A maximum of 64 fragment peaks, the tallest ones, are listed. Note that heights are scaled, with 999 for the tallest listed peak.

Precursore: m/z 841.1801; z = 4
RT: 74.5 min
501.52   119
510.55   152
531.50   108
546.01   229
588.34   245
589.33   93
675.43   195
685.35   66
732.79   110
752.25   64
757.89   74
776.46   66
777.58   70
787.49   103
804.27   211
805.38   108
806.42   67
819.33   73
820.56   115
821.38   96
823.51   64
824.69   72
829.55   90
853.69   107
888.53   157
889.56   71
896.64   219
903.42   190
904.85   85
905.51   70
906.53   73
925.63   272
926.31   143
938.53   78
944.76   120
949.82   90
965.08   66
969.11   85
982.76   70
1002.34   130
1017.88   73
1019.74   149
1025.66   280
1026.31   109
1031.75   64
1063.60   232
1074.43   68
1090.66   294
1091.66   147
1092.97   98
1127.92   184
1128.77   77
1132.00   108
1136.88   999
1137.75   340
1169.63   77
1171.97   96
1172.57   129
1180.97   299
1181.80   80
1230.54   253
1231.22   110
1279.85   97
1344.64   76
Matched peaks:
531.50: y(5)
588.34: y(6)
675.43: y(7)
804.27: y(8)
903.42: y(9)
949.82: y(20)++
1136.88: y(23)++
819.33: b(7)
906.53: b(8)
1019.74: b(9)
510.55: b(9)++
1090.66: b(10)
546.01: b(10)++
1180.97: b(23)++
1230.54: b(24)++
1279.85: b(25)++
888.53: b(8)-H2O
1169.63: b(11)-H2O
589.33: y(6) iso1
805.38: y(8) iso1
889.56: b(8)-H2O iso1
1091.66: b(10) iso1
Best match: RDEAFLSSLAPNYGGNLDIIGGVVVESGDGALR
Est. probability: 90%
Close rivals: none
Chemical formula: C146H233N41O50; Calculated mass: 3360.6950 Da; Bonds covered: 11 of 32; Neutral mass: 3360.691 Da; Order taken from the database: R1-S7, P11-Y13, G14-V23, D29-R33

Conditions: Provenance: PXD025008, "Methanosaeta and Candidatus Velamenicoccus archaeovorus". Sample conditions: run type: fraction series; organism: Methanosaeta and Candidatus Velamenicoccus archaeovorus (enrichment culture); material: cells; medium: methanogenic medium with limonene as carbon source; fraction: gel slice 01. Protease used: trypsin. Peptides were fragmented with CID and the spectra were recorded on LTQ Orbitrap Velos. MS2 resolution: low (0.5 m/z tolerance).